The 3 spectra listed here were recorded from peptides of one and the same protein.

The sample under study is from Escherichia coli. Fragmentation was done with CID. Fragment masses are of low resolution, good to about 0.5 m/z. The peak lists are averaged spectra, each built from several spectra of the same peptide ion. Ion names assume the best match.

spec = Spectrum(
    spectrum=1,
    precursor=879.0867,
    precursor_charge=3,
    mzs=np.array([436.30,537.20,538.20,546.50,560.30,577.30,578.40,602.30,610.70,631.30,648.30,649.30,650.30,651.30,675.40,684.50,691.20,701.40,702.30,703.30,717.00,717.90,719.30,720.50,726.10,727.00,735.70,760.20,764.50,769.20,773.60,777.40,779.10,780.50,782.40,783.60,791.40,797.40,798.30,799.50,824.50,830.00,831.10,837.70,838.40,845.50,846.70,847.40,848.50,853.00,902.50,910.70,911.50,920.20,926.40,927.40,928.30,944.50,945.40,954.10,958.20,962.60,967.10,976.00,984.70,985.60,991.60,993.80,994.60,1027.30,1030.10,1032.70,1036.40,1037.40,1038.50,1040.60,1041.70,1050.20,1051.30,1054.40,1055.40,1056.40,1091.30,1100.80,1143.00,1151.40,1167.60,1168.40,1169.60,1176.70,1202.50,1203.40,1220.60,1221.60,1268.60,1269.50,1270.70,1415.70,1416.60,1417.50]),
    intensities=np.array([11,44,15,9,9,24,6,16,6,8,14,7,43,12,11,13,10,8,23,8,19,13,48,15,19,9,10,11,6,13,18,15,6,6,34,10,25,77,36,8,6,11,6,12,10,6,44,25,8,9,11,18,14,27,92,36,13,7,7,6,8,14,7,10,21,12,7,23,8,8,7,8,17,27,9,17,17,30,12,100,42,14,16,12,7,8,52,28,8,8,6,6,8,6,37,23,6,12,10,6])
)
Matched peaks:
m/z 436.30: y(3) +TC[+57.0215]R
m/z 537.20: y(4) +T
m/z 650.30: y(5) +L
m/z 797.40: y(6) +F
m/z 926.40: y(7) +E
m/z 1054.40: y(8) +Q
m/z 1167.60: y(9) +L
m/z 1268.60: y(10) +T
m/z 1415.70: y(11) +F
m/z 837.70: y(13)++ +EE
m/z 1030.10: y(17)++
m/z 577.30: b(4)
m/z 648.30: b(5) +A
m/z 719.30: b(6) +A
m/z 847.40: b(7) +K
m/z 546.50: b(9)++ +DE
m/z 1220.60: b(10) +E
m/z 610.70: b(10)++
m/z 684.50: b(11)++ +F
m/z 791.40: b(13)++ +TL
m/z 920.20: b(15)++ +QE
m/z 1050.20: b(17)++ +FL
m/z 1100.80: b(18)++ +T
m/z 1037.40: y(8)-NH3
m/z 631.30: b(5)-NH3
m/z 701.40: b(6)-H2O
m/z 702.30: b(6)-NH3
m/z 944.50: b(8)-H2O
m/z 1202.50: b(10)-H2O
m/z 675.40: b(11)-H2O++
m/z 782.40: b(13)-H2O++
m/z 538.20: y(4) isotope
m/z 578.40: b(4) isotope
m/z 649.30: b(5) isotope
m/z 651.30: y(5) isotope
m/z 703.30: b(6)-NH3 isotope
m/z 798.30: y(6) isotope
m/z 848.50: b(7) isotope
m/z 927.40: y(7) isotope
m/z 1038.50: y(8)-NH3 isotope
m/z 1055.40: y(8) isotope
m/z 1168.40: y(9) isotope
m/z 1203.40: b(10)-H2O isotope
m/z 1221.60: b(10) isotope
m/z 1269.50: y(10) isotope
m/z 1416.60: y(11) isotope
Best match: QRYEAAKDEEFTLQEFLTTC[+57.0215]R, probability 99%

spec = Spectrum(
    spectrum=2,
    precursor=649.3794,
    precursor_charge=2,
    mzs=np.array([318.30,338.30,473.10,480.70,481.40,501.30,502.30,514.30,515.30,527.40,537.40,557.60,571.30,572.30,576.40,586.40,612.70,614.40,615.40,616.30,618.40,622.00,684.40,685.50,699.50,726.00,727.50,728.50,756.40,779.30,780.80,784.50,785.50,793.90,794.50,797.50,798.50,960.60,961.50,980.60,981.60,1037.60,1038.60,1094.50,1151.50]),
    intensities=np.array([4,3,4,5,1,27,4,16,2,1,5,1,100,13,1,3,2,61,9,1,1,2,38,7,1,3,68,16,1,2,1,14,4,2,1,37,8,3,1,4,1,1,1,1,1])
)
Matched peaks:
m/z 318.30: y(4)
m/z 514.30: y(6) +PV
m/z 571.30: y(7) +G
m/z 684.40: y(8) +L
m/z 797.50: y(9) +L
m/z 960.60: y(10) +Y
m/z 480.70: y(10)++
m/z 537.40: y(11)++ +L
m/z 338.30: b(3) +Q[-17.0265]IL
m/z 501.30: b(4) +Y
m/z 614.40: b(5) +L
m/z 727.50: b(6) +L
m/z 784.50: b(7) +G
m/z 980.60: b(9) +PV
m/z 1037.60: b(10) +G
m/z 586.40: a(5)
m/z 502.30: b(4) isotope
m/z 515.30: y(6) isotope
m/z 572.30: y(7) isotope
m/z 615.40: b(5) isotope
m/z 685.50: y(8) isotope
m/z 728.50: b(6) isotope
m/z 785.50: b(7) isotope
m/z 798.50: y(9) isotope
m/z 961.50: y(10) isotope
m/z 981.60: b(9) isotope
m/z 1038.60: b(10) isotope
Best match: Q[-17.0265]ILYLLGPVGGGK, probability 99%

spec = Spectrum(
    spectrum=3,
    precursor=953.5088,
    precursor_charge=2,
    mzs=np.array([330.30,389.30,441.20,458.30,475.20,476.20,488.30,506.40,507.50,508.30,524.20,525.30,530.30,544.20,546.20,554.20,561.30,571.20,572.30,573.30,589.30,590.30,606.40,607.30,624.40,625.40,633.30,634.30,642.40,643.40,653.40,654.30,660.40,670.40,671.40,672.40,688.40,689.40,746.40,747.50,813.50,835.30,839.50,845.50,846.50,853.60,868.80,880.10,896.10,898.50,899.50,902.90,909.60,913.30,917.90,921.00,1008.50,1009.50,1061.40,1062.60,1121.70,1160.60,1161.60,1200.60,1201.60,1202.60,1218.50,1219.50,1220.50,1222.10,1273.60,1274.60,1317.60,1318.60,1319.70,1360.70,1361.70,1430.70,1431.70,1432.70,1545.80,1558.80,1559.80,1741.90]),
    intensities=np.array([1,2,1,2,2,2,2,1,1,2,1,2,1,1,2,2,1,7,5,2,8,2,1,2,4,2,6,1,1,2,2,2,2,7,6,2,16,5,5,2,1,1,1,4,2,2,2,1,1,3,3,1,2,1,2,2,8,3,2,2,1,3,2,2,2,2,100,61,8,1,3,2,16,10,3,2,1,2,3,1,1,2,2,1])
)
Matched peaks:
m/z 633.30: y(6)
m/z 746.40: y(7) +L
m/z 845.50: y(8) +V
m/z 1008.50: y(9) +Y
m/z 1218.50: y(11) +PI
m/z 1317.60: y(12) +V
m/z 1430.70: y(13) +L
m/z 853.60: y(15)++ +M[+15.9949]Q
m/z 589.30: b(5)
m/z 688.40: b(6) +V
m/z 898.50: b(8) +PI
m/z 1160.60: b(10) +YV
m/z 1273.60: b(11) +L
m/z 1431.70: b(13) +SA
m/z 1201.60: y(11)-NH3
m/z 571.20: b(5)-H2O
m/z 670.40: b(6)-H2O
m/z 590.30: b(5) isotope
m/z 634.30: y(6) isotope
m/z 689.40: b(6) isotope
m/z 747.50: y(7) isotope
m/z 846.50: y(8) isotope
m/z 1009.50: y(9) isotope
m/z 1161.60: b(10) isotope
m/z 1202.60: y(11)-NH3 isotope
m/z 1219.50: y(11) isotope
m/z 1274.60: b(11) isotope
m/z 1318.60: y(12) isotope
m/z 1432.70: b(13) isotope
Best match: SLM[+15.9949]QLVPIYVLSANGER, probability 99%

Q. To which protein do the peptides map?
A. Serine/threonine kinase YeaG (yeaG, P0ACY3).

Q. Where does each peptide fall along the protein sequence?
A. QRYEAAKDEEFTLQEFLTTCR (9-29), QILYLLGPVGGGK (104-116), SLMQLVPIYVLSANGER (125-141).

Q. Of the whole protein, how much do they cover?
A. 8%, that is 51 of 644 residues.